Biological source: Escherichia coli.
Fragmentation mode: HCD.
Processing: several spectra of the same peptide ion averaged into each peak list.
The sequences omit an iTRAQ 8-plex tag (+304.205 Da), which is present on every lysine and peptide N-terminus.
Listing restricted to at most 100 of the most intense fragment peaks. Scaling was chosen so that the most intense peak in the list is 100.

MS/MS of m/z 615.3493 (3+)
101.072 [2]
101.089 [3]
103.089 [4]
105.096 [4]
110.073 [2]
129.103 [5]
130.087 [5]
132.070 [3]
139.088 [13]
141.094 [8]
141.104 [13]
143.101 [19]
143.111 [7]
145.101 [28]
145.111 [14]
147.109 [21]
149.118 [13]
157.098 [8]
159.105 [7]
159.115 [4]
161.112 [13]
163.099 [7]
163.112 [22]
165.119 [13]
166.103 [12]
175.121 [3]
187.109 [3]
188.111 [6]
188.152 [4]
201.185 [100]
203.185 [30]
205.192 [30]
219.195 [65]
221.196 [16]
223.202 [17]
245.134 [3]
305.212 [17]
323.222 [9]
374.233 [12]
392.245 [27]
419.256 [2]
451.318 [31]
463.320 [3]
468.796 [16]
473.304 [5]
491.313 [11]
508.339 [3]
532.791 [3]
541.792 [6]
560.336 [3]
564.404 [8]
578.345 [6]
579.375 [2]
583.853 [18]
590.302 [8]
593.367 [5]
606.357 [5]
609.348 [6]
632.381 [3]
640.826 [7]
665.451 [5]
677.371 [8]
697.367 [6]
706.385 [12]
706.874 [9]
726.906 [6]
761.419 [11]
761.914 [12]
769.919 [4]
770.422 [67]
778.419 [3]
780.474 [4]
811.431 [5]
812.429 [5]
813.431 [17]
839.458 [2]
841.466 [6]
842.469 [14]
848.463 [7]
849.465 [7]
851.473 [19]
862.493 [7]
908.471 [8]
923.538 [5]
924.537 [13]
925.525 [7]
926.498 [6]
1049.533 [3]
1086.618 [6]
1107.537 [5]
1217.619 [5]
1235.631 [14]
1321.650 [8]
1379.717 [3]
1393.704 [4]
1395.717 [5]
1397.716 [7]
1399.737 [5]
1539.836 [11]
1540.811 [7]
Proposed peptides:
- SVSQSDRDTLK | 0.99
PTMs: only the fixed ones | Matched intensity: 18% | Taxon: Escherichia coli | Order taken from the database: Q4-D6
Fragment ions: y1+ = 451.318 | b1+ = 392.245 | whole tag = 305.212 | y5++ = 468.796 | b2+ = 491.313 | b8++ = 590.302 | b6+ = 908.471 | y2+ = 564.404 | y9++ = 677.371 | b9++ = 640.826 | precursor-H2O+++ = 609.348 | b3+ = 578.345 | b10++ = 697.367 | y10++ = 726.906 | y3+ = 665.451 | b2-H2O+ = 473.304 | b10+ = 1393.704 | y4+ = 780.474 | a2+ = 463.320 | b3-H2O+ = 560.336 | b7++ = 532.791 | Imm-Q = 101.072